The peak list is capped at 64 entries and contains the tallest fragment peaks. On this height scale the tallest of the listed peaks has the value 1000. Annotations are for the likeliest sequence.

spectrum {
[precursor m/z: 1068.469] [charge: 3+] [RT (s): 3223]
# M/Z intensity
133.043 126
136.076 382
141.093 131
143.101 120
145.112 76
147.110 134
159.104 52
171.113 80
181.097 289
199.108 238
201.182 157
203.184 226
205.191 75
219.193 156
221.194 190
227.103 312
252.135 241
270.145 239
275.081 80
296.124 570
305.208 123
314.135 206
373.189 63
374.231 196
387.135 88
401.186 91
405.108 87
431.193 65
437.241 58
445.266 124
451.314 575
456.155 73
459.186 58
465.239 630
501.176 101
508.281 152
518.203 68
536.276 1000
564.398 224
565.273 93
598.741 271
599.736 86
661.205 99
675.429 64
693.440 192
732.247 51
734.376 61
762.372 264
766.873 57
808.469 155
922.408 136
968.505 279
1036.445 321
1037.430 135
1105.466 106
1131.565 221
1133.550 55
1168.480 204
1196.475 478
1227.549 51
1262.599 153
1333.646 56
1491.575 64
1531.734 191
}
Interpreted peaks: y1 451.314 | y2 564.398 | y3 693.440 | y4 808.469 | y5 968.505 | y6 1131.565 | y7 1262.599 | y8 1333.646 | y10 1531.734 | b1 465.239 | b2 536.276 | b4 762.372 | b5 922.408 | b6 1036.445 | b7 1196.475 | y3-18 675.429 | b10-18 1491.575 | a1 437.241 | a2 508.281 | a4 734.376 | a7 1168.480 | int. PT-28 171.113 | int. PT-18 181.097 | int. PT 199.108 | int. PE 227.103 | int. PTA-18 252.135 | int. PTA 270.145 | int. C(cam)N 275.081 | int. PES-18 296.124 | int. PES 314.135 | int. PTAM 401.186 | int. C(cam)DE 405.108 | int. PEC(cam)N 501.176 | int. PEC(cam)NC(cam) 661.205 | immonium C(cam) 133.043 | immonium Y 136.076
Shortlist:
  (itraq8)-C(cam)APEC(cam)NC(cam)PESYPTAMYC(cam)DELK(itraq8) - 0.99
Mods: an iTRAQ 8-plex tag on the N-terminus, carbamidomethylation on C1, carbamidomethylation on C5, carbamidomethylation on C7, carbamidomethylation on C17 and an iTRAQ 8-plex tag on K21 | Calculated mass: 3202.3999 Da | Intensity explained: 74% | Bond coverage: 15 of 20 | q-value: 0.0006 | Peptide ends: one end was not made by the enzyme

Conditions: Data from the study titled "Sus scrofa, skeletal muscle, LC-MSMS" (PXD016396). The sample analysed here came from Sus scrofa domesticus. Recorded for this sample: run type: fraction series; strain: Duroc x Landrace x Large White crossbred; material: longissimus dorsi skeletal muscle; multiplexed diets: control (1.31% lysine), lysine deficiency (0.83% lysine), lysine rescue, pooled reference; fraction: 8. Protein digestion was performed with trypsin. Fragmentation by HCD; spectra measured on Orbitrap Fusion.